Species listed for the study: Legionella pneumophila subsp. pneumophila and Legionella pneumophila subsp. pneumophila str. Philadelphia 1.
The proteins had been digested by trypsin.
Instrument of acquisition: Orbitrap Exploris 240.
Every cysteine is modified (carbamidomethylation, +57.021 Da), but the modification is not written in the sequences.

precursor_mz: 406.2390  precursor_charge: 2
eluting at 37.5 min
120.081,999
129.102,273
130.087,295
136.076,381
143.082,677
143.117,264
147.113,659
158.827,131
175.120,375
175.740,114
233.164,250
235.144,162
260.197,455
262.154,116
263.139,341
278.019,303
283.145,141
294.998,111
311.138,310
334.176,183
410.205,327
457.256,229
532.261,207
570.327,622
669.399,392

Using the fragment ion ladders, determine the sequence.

The precursor sits at m/z 406.2390 with charge 2+, so the neutral mass is 810.463 Da.

We read the y series from the C-terminus, starting from water plus a proton (19.018):
y1 147.113: +128.095 = K
y2 260.197: +113.084 = L/I
y4 570.327: +310.130 = possibly F + Y (order not shown)
y5 669.399: +99.072 = V
What remains between the final y ion and the whole peptide (MH+)? 142.07 = tentatively A + A

These singly charged ions give only part of the sequence: [gap 142.07]V[gap 310.130]LK. L stands for leucine or isoleucine, which have the same mass.

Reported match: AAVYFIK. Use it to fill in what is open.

AA weighs 142.074, for the gap of 142.07.
YF weighs 310.132, for the gap of 310.130.
Whole peptide: calculated 810.464 Da, measured 810.463.

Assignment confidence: 0.95
Peak labels:
imm F 120.081
b2 143.082
y1 147.113
y4 570.327
y2 260.197
y5 669.399
imm Y 136.076
VY internal 263.139
VYF internal 410.205
YF internal 311.138
y1-NH3 130.087
y1-H2O 129.102
AVY internal 334.176
VY-CO internal 235.144
YF-CO internal 283.145